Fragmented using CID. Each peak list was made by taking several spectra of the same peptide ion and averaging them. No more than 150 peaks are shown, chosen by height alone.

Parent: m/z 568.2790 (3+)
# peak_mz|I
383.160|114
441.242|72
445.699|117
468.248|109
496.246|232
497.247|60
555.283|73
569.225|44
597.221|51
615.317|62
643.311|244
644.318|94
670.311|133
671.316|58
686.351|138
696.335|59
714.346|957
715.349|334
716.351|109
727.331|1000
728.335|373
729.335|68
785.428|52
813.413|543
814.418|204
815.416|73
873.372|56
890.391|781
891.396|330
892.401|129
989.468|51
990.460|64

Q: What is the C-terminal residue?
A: Residue: lysine (K).

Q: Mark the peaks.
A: 441.242 = y(3); 555.283 = y(4); 670.311 = y(5); 727.331 = y(6); 890.391 = y(7); 445.699 = y(7)++; 989.468 = y(8); 383.160 = b(4); 496.246 = b(5); 643.311 = b(6); 714.346 = b(7); 813.413 = b(8); 873.372 = y(7)-NH3; 696.335 = b(7)-H2O; 468.248 = a(5); 615.317 = a(6); 686.351 = a(7); 785.428 = a(8); 497.247 = b(5) M+1; 644.318 = b(6) M+1; 671.316 = y(5) M+1; 715.349 = b(7) M+1; 716.351 = b(7) M+2; 728.335 = y(6) M+1; 729.335 = y(6) M+2; 814.418 = b(8) M+1; 815.416 = b(8) M+2; 891.396 = y(7) M+1; 892.401 = y(7) M+2

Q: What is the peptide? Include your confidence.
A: SGTHIFAVYGDNFFK
Certainty: very high

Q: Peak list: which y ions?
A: y3, y4, y5, y6, y7 and y8.

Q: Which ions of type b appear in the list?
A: b4, b5, b6, b7 and b8.

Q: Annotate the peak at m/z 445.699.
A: The peak at m/z 445.699 is the ion y(7)++, which here means the last 7 residues (YGDNFFK), charge 2+.